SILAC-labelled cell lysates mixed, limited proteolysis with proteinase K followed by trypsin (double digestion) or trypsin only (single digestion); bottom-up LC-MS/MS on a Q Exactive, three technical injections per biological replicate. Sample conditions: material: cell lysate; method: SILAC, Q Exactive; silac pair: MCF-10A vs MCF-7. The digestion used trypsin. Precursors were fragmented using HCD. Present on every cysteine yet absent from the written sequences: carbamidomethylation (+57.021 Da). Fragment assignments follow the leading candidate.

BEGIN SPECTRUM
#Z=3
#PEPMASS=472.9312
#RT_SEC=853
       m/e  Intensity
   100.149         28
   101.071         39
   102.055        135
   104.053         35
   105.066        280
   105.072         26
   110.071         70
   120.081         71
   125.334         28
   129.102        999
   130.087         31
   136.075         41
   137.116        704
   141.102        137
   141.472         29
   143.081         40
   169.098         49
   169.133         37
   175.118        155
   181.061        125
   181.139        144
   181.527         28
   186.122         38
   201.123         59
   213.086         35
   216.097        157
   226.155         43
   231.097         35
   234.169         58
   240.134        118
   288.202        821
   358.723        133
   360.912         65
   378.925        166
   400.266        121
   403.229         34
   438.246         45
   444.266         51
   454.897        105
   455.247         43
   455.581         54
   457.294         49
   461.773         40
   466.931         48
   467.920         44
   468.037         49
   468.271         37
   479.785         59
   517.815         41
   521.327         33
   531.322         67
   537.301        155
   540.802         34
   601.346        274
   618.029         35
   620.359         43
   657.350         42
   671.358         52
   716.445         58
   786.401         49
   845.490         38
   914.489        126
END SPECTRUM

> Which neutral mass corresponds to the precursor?
It is 1415.772 Da, since (m/z − 1.00728) × 3 gives that value.

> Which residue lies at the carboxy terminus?
It is arginine (R).

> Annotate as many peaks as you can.
Imm-Q 101.071
Imm-E 102.055
y1+ 175.118
b2+ 216.097
y2+ 288.202
y6++ 358.723
y3+ 403.229
p-H2O+++ 466.931
y8++ 479.785
y4+ 531.322
y9++ 537.301
y10++ 601.346
y6+ 716.445
y7+ 845.490

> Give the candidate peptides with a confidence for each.
SQKDIEGKKDIR [confident]

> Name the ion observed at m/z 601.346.
m/z 601.346 is labelled y10++, which refers to the last 10 residues (KDIEGKKDIR), charge 2+.

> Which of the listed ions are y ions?
y1, y2, y3, y4, y6, y7, y8, y9 and y10.

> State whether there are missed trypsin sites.
3 left uncut: after K3, K8 and K9.